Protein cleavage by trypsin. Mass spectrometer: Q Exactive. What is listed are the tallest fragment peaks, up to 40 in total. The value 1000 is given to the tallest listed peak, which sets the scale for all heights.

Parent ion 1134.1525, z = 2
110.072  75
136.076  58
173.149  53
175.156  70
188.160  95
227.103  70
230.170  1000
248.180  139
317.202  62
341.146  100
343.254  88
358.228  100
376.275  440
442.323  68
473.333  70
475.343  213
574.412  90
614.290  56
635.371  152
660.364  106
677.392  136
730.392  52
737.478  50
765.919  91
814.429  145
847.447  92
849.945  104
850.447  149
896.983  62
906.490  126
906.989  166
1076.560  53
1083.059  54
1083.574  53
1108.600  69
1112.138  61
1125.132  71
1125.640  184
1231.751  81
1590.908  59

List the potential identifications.
- [TMT6plex]-QYRPPSTWLTAYVVK[TMT6plex] (confidence 99%)

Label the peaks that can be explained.
136.076 imm(Y); 230.170 cleaved tag; 358.228 b1; 376.275 y1; 475.343 y2; 574.412 y3; 660.364 b3-NH3; 677.392 b3; 730.392 b10++; 737.478 y4; 765.919 b11++; 847.447 b12++; 896.983 b13++; 1125.640 precursor-NH3++; 1590.908 y12